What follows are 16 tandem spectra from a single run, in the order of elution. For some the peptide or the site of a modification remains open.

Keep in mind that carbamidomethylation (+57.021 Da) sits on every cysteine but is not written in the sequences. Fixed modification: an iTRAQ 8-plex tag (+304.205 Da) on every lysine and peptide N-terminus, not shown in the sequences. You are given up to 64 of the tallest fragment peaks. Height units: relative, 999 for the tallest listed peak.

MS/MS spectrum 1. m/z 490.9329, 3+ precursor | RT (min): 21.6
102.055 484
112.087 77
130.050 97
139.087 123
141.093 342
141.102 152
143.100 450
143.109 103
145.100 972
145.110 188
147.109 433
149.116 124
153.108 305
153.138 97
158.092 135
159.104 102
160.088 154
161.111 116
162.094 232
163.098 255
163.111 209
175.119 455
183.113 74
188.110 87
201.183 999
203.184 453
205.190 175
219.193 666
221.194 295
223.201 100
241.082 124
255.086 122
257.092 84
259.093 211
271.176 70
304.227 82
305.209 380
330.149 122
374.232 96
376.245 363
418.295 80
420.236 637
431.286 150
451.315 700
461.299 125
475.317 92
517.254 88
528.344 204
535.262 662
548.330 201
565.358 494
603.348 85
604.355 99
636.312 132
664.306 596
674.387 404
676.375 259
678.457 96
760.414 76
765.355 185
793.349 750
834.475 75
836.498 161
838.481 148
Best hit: N(deam)DEELNK
Estimated confidence: almost certain
Ion assignments:
b4 793.35
y1 451.32
b2 535.26
b1 420.24
b3 664.31
y2 565.36
immonium E 102.06
whole tag 305.21
y2-NH3 548.33
a4 765.36
a3 636.31
b2-H2O 517.25

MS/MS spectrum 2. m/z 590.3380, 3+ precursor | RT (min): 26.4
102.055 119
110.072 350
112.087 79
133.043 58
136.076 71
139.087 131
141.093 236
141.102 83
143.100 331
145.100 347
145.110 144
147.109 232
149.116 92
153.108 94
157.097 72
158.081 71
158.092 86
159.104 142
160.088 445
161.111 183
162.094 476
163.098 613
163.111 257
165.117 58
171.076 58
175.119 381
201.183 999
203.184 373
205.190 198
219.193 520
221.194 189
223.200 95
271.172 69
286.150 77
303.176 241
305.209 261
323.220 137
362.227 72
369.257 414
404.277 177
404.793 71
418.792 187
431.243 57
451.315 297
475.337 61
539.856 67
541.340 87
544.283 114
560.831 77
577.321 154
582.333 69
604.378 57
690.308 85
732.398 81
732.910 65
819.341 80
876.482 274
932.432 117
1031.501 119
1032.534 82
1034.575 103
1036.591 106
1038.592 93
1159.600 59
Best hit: KVLEEEEQR selected as M+1
Estimated confidence: almost certain
Ion assignments:
b1++ 369.26
y1 175.12
y2 303.18
b2++ 418.79
y8 1031.50
immonium E 102.06
y7 932.43
y1-NH3 158.09
y5 690.31
y6 819.34
immonium R-NH3 112.09
y2-NH3 286.15
b4++ 539.86
b3++ 475.34
b5++ 604.38

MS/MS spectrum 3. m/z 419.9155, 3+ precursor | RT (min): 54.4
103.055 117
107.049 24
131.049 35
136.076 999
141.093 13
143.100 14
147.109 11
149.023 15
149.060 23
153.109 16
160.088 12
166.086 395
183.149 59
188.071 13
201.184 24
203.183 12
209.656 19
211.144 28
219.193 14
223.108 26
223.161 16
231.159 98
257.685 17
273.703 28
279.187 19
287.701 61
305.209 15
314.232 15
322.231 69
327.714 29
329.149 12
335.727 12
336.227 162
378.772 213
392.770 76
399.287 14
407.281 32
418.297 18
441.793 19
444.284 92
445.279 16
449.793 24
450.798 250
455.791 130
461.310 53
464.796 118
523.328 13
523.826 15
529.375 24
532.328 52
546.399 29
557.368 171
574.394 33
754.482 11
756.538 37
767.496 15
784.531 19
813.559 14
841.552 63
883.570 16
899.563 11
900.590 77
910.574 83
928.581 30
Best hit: RLPIGSYF selected as M+1
Estimated confidence: almost certain
Ion assignments:
immonium Y 136.08
y1 166.09
b2-NH3 557.37
b3++ 336.23
b6-H2O++ 455.79
b6++ 464.80
b1++ 231.16
b6-H2O 910.57
a6 900.59
b4++ 392.77
b5 841.55
b2++ 287.70
internal LP-CO 183.15
b1 461.31
a4 756.54
b2 574.39
b6 928.58
b3-NH3++ 327.71
a2 546.40
internal LP 211.14
b2-NH3++ 279.19
b4 784.53
b4-NH3 767.50
whole tag 305.21
a5 813.56
y2 329.15

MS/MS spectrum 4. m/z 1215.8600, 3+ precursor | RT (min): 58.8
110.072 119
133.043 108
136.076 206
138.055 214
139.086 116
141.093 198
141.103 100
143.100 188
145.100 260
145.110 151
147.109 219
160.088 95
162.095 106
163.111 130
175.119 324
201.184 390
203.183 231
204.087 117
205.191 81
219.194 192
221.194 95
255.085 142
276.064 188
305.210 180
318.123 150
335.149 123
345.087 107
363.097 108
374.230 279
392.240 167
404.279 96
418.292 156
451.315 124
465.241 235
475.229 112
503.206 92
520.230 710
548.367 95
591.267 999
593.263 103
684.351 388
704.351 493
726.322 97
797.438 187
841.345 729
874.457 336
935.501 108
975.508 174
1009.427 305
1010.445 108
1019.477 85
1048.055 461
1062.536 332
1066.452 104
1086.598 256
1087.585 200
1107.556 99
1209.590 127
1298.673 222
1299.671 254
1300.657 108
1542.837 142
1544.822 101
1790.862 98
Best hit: CTCDPAGSQNEGICDSYTDFSTGLIAGQCR selected as M+1
Estimated confidence: highly likely
Ion assignments:
y5 591.27
b4 841.35
y4 520.23
y6 704.35
y8 874.46
y10 1062.54
y1 175.12
b1 465.24
immonium Y 136.08
internal CD 276.06
whole tag 305.21
y9 975.51
y2-NH3 318.12
y2 335.15
immonium C(cam) 133.04
internal CDS 363.10
internal CDS-H2O 345.09
b7 1066.45
b3 726.32
y4-NH3 503.21

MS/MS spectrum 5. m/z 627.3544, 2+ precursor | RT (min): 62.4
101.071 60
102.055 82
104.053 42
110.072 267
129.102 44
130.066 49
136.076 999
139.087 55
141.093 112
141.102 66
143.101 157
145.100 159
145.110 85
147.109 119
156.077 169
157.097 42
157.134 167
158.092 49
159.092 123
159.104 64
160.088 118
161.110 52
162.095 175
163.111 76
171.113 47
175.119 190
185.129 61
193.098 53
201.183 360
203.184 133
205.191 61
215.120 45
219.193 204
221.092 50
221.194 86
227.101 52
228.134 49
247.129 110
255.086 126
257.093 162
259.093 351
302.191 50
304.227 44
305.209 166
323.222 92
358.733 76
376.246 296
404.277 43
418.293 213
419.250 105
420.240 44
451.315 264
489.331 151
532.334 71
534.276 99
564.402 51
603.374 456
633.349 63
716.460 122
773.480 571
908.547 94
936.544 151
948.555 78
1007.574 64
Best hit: ALNLGYALD
Estimated confidence: almost certain
Ion assignments:
immonium Y 136.08
b5 773.48
b3 603.37
b1 376.25
whole tag 305.21
b2 489.33
b6 936.54
b4 716.46
y2 247.13
a6 908.55
b7 1007.57

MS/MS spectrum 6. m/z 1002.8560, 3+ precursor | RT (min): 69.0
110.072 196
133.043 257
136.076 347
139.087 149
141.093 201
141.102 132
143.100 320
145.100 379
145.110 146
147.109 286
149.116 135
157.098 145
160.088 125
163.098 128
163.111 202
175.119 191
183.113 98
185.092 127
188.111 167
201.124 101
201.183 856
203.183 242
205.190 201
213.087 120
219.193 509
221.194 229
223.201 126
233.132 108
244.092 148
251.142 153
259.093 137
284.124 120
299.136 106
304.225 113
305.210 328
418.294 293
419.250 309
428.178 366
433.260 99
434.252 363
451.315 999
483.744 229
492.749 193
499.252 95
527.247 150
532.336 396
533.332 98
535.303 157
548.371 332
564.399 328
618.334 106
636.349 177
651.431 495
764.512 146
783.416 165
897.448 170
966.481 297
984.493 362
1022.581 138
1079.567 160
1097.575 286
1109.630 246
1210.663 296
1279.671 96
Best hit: ETTFNSLLCPSGGEVSEELSLK selected as M+1
Estimated confidence: almost certain
Ion assignments:
y1 451.32
y3 651.43
internal PSGGE 428.18
b1 434.25
b6 984.49
whole tag 305.21
y2 564.40
b6-H2O 966.48
b8 1210.66
b7 1097.58
immonium C(cam) 133.04
y7 1109.63
b3 636.35
b5 897.45
b4 783.42
b7-H2O 1079.57
b2 535.30
internal PSGGEV 527.25
internal GGE 244.09
y4 764.51
internal PSGG 299.14
b3-H2O 618.33

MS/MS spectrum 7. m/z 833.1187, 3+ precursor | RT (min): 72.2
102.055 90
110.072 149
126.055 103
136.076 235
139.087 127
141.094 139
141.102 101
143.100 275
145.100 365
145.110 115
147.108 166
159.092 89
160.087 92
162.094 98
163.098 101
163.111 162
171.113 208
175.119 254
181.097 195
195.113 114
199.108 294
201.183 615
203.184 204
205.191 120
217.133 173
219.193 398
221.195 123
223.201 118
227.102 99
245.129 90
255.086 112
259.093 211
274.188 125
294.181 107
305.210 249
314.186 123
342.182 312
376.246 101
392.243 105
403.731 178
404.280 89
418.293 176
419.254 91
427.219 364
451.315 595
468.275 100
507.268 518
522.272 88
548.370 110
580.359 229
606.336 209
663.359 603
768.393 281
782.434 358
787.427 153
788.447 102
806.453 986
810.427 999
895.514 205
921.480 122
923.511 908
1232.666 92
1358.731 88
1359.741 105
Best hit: SDVGFLPPFPTLDPEEK selected as M+1
Estimated confidence: almost certain
Ion assignments:
b5 810.43
y4 806.45
b6 923.51
b4 663.36
y1 451.32
b2 507.27
internal PTLD 427.22
a5 782.43
internal PPF 342.18
whole tag 305.21
y2 580.36
b3 606.34
a6 895.51
y4++ 403.73
y11++ 787.43
y5 921.48
b1 392.24
y4-H2O 788.45
y8 1232.67
immonium E 102.06

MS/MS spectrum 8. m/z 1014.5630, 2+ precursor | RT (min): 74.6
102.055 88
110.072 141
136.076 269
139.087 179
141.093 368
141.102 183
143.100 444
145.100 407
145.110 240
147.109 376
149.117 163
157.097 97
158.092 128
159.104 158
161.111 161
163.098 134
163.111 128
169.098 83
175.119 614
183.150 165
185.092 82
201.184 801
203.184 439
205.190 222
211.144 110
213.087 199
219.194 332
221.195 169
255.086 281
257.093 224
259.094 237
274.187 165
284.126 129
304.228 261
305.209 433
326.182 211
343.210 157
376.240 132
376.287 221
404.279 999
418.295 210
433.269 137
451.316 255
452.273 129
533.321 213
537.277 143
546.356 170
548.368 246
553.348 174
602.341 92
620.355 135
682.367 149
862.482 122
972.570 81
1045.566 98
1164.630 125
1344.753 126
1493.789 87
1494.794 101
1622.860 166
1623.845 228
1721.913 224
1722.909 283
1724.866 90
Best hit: VESLESLYFTPIPAR selected as M+2
Estimated confidence: almost certain
Ion assignments:
b1 404.28
y1 175.12
immonium Y 136.08
a1 376.29
b2 533.32
y3-NH3 326.18
y5 553.35
y14 1622.86
y3 343.21
b3 620.36
y1-NH3 158.09
y10 1164.63
b5 862.48
y13 13C 1494.79
b3-H2O 602.34
immonium E 102.06
y13 1493.79

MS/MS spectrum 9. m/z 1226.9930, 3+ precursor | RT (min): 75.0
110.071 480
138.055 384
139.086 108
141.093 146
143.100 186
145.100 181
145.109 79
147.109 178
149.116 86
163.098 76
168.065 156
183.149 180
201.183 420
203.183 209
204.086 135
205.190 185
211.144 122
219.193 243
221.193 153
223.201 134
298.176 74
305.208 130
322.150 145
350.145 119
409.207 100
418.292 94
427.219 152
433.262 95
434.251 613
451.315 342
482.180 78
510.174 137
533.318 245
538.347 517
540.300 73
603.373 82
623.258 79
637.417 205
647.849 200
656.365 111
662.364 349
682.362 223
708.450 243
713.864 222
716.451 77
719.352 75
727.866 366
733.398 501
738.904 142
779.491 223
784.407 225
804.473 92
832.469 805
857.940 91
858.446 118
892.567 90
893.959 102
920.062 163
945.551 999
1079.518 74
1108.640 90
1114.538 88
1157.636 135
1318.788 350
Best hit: EVEAVIPDHCIFASNTSALPISEIAAVSK selected as M+2
Estimated confidence: highly likely
Runners-up: EVEAVIPDHCIFASN(deam)TSALPISEIAAVSK selected as M+1 (less likely)
Deamidation and a 13C precursor both add about 1 Da.
Ion assignments under the best match:
b6 945.55
b5 832.47
b1 434.25
y2 538.35
b4 733.40
immonium H 110.07
b10++ 727.87
y10 1318.79
b3 662.36
y1 451.32
b2 533.32
y4 708.45
b11++ 784.41
y5 779.49
y3 637.42
b9++ 647.85
internal IP-CO 183.15
internal PISE 427.22
internal PDHC 510.17
b8 1157.64
internal IP 211.14
internal PDH 350.15
b12++ 13C 858.45
a5 804.47
b12++ 857.94
y8 1108.64
y6 892.57
b18-H2O++ 1114.54
internal PDHCI 623.26
y11++ 716.45
internal PIS 298.18
b17-NH3++ 1079.52
internal PISEI 540.30

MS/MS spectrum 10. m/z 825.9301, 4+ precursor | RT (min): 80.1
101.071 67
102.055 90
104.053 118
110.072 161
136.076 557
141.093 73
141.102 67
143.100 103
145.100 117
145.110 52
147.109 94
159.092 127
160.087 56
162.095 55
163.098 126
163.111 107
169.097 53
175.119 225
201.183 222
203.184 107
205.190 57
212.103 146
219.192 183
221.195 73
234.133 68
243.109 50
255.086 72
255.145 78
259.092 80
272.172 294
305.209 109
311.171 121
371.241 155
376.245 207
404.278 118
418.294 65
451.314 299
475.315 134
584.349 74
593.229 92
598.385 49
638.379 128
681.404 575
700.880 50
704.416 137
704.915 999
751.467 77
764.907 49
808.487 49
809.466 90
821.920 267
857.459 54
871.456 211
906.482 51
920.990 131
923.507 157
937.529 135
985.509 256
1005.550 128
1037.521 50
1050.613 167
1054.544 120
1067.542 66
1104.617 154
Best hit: AVYLGELPHDQDVVEYIMNQPNVVPR selected as M+1
Estimated confidence: almost certain
Ion assignments:
y6 681.40
immonium Y 136.08
y2 272.17
b12++ 821.92
b15++ 985.51
y1 175.12
b13++ 871.46
b1 376.25
b7 1050.61
immonium H 110.07
y8 923.51
y3 371.24
internal PN 212.10
b6 937.53
b2 475.32
b14++ 920.99
b3 638.38
internal PNV 311.17
y9 1054.54
immonium M 104.05
internal PHDQD 593.23
y7 809.47
immonium E 102.06
y2-NH3 255.15
b4 751.47
y5 584.35
immonium Q 101.07
y8-NH3 906.48
internal NQ 243.11
y9-NH3 1037.52
b5 808.49

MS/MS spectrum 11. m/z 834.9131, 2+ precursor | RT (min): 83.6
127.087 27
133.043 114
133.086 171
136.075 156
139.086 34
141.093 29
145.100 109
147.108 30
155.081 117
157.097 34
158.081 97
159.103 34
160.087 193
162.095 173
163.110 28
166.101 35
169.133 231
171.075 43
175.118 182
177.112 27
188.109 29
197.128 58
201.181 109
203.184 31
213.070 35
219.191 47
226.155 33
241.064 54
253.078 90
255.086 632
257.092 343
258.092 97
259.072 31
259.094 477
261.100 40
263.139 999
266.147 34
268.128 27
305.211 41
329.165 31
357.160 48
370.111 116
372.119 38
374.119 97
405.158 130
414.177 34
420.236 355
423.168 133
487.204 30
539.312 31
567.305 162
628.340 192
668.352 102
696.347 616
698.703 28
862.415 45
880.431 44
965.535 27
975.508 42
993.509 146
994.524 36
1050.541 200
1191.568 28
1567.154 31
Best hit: DFEPSLGPVCPF
Estimated confidence: almost certain
Ion assignments:
y2 263.14
b3 696.35
b1 420.24
b7 1050.54
b2 567.31
b6 993.51
y3 423.17
y3-H2O 405.16
immonium C(cam) 133.04
a3 668.35
internal PVC 357.16
b5-H2O 862.42
b5 880.43
b6-H2O 975.51
whole tag 305.21
internal GPVC 414.18
a2 539.31

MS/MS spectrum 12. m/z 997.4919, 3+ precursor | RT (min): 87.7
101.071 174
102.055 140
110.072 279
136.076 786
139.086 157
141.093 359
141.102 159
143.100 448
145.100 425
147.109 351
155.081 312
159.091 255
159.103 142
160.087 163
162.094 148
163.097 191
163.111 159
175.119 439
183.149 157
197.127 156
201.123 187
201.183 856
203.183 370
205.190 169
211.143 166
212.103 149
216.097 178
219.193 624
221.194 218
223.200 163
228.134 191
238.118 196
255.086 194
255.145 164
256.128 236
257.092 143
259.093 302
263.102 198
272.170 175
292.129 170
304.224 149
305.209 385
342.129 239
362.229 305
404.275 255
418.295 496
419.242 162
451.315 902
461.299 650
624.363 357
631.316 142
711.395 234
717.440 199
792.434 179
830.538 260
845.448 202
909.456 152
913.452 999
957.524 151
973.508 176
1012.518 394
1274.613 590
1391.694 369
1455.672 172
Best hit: GVYSSDVFDIFPGTYQTLEM(ox)FPR selected as M+1
Estimated confidence: more likely than not
Runners-up: GVYSSDVFDIFP(ox)GTYQTLEMFPR selected as M+1 (less likely)
The doubt is over which residue is modified.
Ion assignments under the best match:
b6 913.45
immonium Y 136.08
b2 461.30
b9 1274.61
y1 175.12
b7 1012.52
whole tag 305.21
y12-CH4SO 1391.69
b3 624.36
b1 362.23
internal PGT 256.13
b4 711.40
y7-CH4SO 845.45
internal PGT-H2O 238.12
y8-CH4SO 973.51
y2 272.17
immonium Q 101.07
y12 1455.67
y2-NH3 255.15
y3 419.24
y7 909.46
y5-CH4SO 631.32
immonium E 102.06

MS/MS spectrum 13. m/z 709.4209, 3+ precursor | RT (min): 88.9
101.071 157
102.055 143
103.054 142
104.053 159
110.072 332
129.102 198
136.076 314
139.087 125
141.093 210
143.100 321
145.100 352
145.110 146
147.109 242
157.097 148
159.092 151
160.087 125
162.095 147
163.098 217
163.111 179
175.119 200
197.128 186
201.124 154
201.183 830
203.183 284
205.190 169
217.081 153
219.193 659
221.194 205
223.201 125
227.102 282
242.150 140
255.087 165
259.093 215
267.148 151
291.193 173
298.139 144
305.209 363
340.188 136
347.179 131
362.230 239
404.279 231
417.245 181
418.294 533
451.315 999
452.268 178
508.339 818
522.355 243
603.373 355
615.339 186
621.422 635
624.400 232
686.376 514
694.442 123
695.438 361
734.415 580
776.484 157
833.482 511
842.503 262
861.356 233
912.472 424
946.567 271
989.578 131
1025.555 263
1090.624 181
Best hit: LGQMVLSGVDTVLGK selected as M+1
Estimated confidence: almost certain
Ion assignments:
y1 451.32
y2 508.34
y3 621.42
b4 734.42
b1 418.29
b5 833.48
b3 603.37
b6 946.57
b8 1090.62
immonium M 104.05
immonium Q 101.07

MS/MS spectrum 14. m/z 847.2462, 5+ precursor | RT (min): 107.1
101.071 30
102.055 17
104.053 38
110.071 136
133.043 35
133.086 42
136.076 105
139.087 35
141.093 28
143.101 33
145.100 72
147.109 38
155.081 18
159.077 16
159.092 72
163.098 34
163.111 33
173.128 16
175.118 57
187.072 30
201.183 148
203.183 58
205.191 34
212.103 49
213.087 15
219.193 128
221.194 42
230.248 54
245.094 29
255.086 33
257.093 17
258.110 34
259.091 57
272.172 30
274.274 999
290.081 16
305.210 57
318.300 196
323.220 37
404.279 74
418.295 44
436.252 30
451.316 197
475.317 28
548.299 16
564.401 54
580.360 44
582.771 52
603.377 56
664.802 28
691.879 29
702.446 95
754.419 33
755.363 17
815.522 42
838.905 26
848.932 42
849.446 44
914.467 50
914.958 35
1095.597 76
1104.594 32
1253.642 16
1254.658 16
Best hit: VAAGVLCELAQDKEAADAIDAEGASAPLMELLHSR selected as M+2
Estimated confidence: highly likely
Ion assignments:
immonium H 110.07
b5 702.45
y9 1095.60
b1 404.28
whole tag 305.21
y1 175.12
b4 603.38
y16++ 848.93
b6 815.52
immonium M 104.05
immonium C(cam) 133.04
y6 754.42
b8 1104.59
immonium Q 101.07
b2 475.32
immonium E 102.06
y11 1253.64
y9++ 548.30

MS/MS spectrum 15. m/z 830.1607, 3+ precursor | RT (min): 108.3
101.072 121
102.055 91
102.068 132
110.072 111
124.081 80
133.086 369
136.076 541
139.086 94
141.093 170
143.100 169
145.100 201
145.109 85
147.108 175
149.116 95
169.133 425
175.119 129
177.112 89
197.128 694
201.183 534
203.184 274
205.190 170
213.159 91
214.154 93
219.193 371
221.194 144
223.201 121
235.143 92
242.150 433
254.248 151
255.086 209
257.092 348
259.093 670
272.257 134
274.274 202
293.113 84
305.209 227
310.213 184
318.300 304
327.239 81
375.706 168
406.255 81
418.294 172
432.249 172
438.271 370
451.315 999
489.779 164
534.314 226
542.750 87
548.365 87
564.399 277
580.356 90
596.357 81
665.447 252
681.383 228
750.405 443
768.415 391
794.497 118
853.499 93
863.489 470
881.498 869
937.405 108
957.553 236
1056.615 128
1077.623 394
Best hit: TGAFSIPVIQIVYETLK selected as M+1
Estimated confidence: almost certain
Ion assignments:
y1 451.32
b6 881.50
immonium Y 136.08
b6-H2O 863.49
b5-H2O 750.41
b8 1077.62
b5 768.42
internal PVIQ 438.27
y2 564.40
y3 665.45
y5 957.55
b4 681.38
whole tag 305.21
b3 534.31
internal IPV 310.21
y6 1056.62
immonium Q 101.07
y4 794.50
a6 853.50
immonium E 102.06
b1 406.26

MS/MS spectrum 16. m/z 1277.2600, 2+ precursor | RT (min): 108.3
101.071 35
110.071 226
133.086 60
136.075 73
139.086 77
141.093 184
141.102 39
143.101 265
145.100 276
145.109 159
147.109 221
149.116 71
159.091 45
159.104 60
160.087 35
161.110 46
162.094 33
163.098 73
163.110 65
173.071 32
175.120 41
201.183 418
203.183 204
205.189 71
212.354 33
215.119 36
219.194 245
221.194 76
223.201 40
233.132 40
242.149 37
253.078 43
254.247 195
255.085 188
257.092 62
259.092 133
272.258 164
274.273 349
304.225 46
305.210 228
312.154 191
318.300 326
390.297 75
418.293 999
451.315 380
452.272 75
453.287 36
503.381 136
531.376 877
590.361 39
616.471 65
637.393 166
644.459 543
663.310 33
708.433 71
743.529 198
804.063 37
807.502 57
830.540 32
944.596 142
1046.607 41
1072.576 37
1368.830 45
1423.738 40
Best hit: LLIVSNPVDILTYVAWK selected as M+1
Estimated confidence: highly likely
Runners-up: LIIVSNPVDILTYVAWK selected as M+1 (less likely)
These differ only by I and L, which have the same mass.
Ion assignments under the best match:
b1 418.29
b2 531.38
b3 644.46
y1 451.32
whole tag 305.21
b4 743.53
internal PVD 312.15
y2 637.39
b6 944.60
a2 503.38
a1 390.30
immonium Y 136.08
y3 708.43
a3 616.47
y4 807.50
immonium W 159.09
b10 1368.83

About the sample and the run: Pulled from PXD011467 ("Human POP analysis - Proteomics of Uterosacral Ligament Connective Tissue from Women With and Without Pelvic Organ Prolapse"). The material is from Homo sapiens. The sample: material: uterosacral ligament connective tissue. Protease used: trypsin. Recorded on Q Exactive.